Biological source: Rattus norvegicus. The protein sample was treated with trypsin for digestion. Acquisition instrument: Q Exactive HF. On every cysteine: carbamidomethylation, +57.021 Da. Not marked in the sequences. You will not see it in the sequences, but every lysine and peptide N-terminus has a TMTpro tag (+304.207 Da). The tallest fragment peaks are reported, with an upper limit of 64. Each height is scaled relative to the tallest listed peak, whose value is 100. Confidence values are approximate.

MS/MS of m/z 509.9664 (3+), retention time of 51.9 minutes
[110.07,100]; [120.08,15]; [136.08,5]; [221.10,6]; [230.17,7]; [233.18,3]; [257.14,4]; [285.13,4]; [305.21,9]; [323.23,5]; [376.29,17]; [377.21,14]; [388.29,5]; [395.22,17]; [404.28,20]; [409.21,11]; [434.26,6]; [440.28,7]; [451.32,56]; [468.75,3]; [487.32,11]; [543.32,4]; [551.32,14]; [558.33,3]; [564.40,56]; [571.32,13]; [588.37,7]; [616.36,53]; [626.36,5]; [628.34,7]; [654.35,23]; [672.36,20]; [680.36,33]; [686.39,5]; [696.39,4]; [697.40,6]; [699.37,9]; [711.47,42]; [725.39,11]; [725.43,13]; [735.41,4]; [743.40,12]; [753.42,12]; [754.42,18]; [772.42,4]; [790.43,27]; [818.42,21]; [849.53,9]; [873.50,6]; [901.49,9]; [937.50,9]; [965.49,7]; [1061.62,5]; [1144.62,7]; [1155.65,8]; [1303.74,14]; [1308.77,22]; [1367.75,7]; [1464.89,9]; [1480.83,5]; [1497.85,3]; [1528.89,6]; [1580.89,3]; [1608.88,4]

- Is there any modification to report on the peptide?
  Yes, it bears oxidation on M2.

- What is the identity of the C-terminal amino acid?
  K, that is, lysine.

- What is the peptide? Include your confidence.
    VM[Oxidation]EHFIK	0.99

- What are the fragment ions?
  110.07 → immonium H
564.40 → y2
451.32 → y1
616.36 → b3-CH4SO
711.47 → y3
680.36 → b3
404.28 → b1
376.29 → a1
120.08 → immonium F
551.32 → b2
753.42 → b4-CH4SO
409.21 → b4(2+)
487.32 → b2-CH4SO
305.21 → intact tag
257.14 → int HF-CO
285.13 → int HF

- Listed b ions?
  b1, b2, b3 and b4.

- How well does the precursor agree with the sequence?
  The error is -0.2 ppm, given a calculated m/z of 509.9665.